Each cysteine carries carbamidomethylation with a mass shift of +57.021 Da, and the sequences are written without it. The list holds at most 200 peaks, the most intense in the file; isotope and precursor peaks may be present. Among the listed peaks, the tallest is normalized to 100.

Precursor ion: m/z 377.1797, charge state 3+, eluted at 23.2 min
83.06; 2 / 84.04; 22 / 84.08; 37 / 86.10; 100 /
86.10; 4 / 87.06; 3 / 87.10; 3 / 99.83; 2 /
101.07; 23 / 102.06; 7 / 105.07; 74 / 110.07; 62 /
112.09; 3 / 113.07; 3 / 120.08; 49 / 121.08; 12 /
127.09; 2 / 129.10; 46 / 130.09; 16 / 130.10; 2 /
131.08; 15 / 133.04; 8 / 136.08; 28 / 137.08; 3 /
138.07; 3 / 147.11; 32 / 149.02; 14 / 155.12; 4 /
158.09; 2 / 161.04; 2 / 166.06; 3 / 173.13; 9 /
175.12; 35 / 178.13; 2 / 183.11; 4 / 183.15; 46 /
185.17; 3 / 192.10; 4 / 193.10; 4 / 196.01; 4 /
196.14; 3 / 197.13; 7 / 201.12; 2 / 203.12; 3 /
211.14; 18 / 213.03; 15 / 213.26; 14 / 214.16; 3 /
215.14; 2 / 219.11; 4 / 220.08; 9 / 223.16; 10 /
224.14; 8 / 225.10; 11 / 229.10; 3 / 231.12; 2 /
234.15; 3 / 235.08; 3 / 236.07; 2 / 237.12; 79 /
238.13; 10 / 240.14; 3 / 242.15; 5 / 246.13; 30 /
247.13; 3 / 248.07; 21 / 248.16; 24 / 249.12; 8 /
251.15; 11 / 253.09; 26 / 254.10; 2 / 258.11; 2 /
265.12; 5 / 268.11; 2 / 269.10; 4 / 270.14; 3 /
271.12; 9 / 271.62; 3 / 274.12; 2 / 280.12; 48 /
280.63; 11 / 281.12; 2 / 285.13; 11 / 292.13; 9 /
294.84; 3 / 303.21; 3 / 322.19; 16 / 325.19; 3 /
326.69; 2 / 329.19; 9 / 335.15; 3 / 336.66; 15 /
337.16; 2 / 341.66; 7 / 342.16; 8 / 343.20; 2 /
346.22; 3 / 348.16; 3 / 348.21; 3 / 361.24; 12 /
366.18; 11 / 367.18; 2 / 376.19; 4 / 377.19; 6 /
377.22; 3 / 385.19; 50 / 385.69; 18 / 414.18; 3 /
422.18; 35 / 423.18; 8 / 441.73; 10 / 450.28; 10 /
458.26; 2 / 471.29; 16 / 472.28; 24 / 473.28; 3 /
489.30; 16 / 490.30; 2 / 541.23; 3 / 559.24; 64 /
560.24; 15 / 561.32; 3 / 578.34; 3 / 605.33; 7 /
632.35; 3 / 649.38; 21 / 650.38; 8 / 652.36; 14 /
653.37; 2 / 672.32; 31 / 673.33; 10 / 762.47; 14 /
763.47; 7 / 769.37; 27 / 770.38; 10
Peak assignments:
| m/z | ion |
|---|---|
| 175.12 | y1 |
| 335.15 | y2 |
| 422.18 | y3 |
| 559.24 | y4 |
| 280.12 | y4 2+ |
| 672.32 | y5 |
| 336.66 | y5 2+ |
| 769.37 | y6 |
| 385.19 | y6 2+ |
| 441.73 | y7 2+ |
| 248.07 | b2 |
| 158.09 | y1-NH3 |
| 541.23 | y4-H2O |
| 271.12 | y4-H2O 2+ |
| 220.08 | a2 |
| 348.21 | internal-PLH |
| 86.10 | Imm-L/I |
| 110.07 | Imm-H |
| 112.09 | Imm-R-NH3 |
| 133.04 | Imm-C(cam) |
| 87.10 | Imm-L/I 13C |
| 271.62 | y4-H2O 2+ 13C |
| 280.63 | y4 2+ 13C |
| 337.16 | y5 2+ 13C |
| 385.69 | y6 2+ 13C |
| 423.18 | y3 13C |
| 560.24 | y4 13C |
| 673.33 | y5 13C |
| 770.38 | y6 13C |
Best match: SCLPLHSCR 99%
Mods: only the fixed ones
Calculated monoisotopic mass: 1128.5168 Da
Error: +0.4 ppm
Share of listed intensity explained: 36%
Cleavages seen: 7 of 8
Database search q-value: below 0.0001
Source protein: Dynamin N-terminal domain-containing protein (DPMN_169964, A0A9D4DVC2)
Protein positions: 28-36
Taxon: Dreissena polymorpha

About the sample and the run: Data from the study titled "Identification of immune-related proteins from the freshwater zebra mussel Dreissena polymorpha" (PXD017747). The sample analysed here came from Dreissena polymorpha. Digest: trypsin. The spectra were recorded on Q Exactive HF.